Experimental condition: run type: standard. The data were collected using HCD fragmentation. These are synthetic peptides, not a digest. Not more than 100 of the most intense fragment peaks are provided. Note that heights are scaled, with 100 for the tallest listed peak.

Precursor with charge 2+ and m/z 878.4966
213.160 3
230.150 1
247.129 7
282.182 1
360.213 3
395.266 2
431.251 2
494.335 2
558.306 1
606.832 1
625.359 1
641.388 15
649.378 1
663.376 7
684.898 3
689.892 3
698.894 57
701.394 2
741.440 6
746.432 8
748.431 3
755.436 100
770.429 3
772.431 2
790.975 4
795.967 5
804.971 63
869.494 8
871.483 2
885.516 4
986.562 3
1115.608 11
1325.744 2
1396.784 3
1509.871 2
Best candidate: TKVTRDALTEPLAIVE
Chance of being right: 99%
Alternatives: none
PTMs: none | Theoretical neutral mass: 1754.9778 Da | Mass error: +0.5 ppm | Explained intensity: 95% | Bonds covered: 11 of 15 | Measured neutral mass: 1754.979 Da | Residues whose order the peaks leave open: T1-K2, V3-D6
Interpreted peaks: 247.129 = y2+, 360.213 = y3+, 431.251 = y4+, 641.388 = y6+, 770.429 = y7+, 871.483 = y8+, 230.150 = b2+, 701.394 = b6+, 772.431 = b7+, 885.516 = b8+, 986.562 = b9+, 1115.608 = b10+, 558.306 = b10++, 606.832 = b11++, 1325.744 = b12+, 663.376 = b12++, 1396.784 = b13+, 698.894 = b13++, 1509.871 = b14+, 755.436 = b14++, 804.971 = b15++, 689.892 = b13-H2O++, 746.432 = b14-H2O++, 795.967 = b15-H2O++, 869.494 = parent-H2O++, 213.160 = int IV, 282.182 = int PLA, 395.266 = int PLAI, 494.335 = int PLAIV